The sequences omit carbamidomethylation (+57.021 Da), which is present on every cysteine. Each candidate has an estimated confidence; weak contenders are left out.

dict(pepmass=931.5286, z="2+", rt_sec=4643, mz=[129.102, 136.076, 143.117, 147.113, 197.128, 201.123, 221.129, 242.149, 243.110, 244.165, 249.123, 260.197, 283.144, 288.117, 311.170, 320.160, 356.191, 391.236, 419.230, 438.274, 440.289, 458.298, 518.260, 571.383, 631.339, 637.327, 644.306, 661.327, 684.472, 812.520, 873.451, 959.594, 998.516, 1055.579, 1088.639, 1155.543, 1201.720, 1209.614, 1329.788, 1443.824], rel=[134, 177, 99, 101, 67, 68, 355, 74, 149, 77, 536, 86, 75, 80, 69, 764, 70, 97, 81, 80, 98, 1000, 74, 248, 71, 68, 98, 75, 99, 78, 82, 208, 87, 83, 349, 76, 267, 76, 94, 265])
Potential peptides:
#1 TFAVNQIEFQILPTIK: 0.99
Modified residues: none; Error: +4.1 ppm; Backbone bonds with an ion: 13 of 15; Protein: Ku70/Ku80 N-terminal alpha/beta domain-containing protein (PSYICH_LOCUS2749, A0A9P0G3W2); Position in protein: 170-185; Taxon: Psylliodes chrysocephalus; Observed mass: 1861.043 Da; Stretches of unproven order: T1-F2, P13-T14
Peak annotations: 129.102 is y(1)-H2O, 147.113 is y(1), 221.129 is a(2), 242.149 is internal QI, 243.110 is internal NQ, 249.123 is b(2), 260.197 is y(2), 320.160 is b(3), 356.191 is internal NQI, 391.236 is a(4), 419.230 is b(4), 440.289 is y(4)-H2O, 458.298 is y(4), 518.260 is internal QIEF, 571.383 is y(5), 644.306 is b(6)-NH3, 661.327 is b(6), 684.472 is y(6), 812.520 is y(7), 959.594 is y(8), 1088.639 is y(9), 1201.720 is y(10), 1329.788 is y(11), 1443.824 is y(12)

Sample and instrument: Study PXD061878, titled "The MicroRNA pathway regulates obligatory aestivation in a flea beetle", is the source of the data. This sample is of Psylliodes chrysocephalus origin. Recorded for this sample: material: whole body, adult females (pool of 4). Digestion was done with trypsin. Fragmentation: HCD; instrument: Q Exactive.